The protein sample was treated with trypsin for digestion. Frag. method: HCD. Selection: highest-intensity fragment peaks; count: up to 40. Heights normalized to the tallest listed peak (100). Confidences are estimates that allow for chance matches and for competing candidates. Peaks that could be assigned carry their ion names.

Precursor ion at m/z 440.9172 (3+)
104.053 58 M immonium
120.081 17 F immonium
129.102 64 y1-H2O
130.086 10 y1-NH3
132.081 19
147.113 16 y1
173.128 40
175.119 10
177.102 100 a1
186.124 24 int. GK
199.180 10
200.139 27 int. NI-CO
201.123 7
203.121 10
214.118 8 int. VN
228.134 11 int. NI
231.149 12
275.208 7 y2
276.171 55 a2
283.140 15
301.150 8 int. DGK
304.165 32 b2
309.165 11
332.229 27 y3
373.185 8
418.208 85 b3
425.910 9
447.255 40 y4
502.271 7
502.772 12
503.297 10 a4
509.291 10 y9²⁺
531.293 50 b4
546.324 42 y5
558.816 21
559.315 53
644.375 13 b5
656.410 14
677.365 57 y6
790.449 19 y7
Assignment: (cam)-FVNILMVDGKK
Est. probability: 75%
Runners-up: anything else (confidence 25%)
Observed mass: 1319.730 Da